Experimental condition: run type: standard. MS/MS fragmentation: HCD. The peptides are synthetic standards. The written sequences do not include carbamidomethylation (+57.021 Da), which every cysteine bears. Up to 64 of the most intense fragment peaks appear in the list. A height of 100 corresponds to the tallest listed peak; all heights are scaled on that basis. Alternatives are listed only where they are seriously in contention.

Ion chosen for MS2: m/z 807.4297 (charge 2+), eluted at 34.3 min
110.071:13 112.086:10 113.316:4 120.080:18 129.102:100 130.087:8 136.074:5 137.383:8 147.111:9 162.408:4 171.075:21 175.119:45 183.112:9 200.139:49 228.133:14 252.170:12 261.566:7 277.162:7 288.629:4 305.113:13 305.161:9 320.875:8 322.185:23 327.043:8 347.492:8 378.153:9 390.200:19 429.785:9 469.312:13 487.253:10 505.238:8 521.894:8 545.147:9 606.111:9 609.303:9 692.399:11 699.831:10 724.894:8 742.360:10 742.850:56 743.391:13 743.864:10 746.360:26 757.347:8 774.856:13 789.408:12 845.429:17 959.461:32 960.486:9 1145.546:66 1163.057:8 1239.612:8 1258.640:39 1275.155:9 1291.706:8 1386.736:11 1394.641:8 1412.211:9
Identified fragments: 110.071 (immonium H) | 112.086 (immonium R-NH3) | 120.080 (immonium F) | 175.119 (y1) | 200.139 (a2) | 228.133 (b2) | 305.161 (y2-NH3) | 322.185 (y2) | 469.312 (b4) | 609.303 (y5) | 746.360 (y6) | 845.429 (y7) | 959.461 (y8) | 1145.546 (y9) | 1258.640 (y10) | 1386.736 (y11)
Possible sequences:
* NLKIWNVHTGEFR (confidence 0.99)
Modifications: none
Molecular formula: C74H112N22O19
Monoisotopic mass: 1612.8474 Da
Cleavages seen: 9 of 12
Precursor neutral mass: 1612.845 Da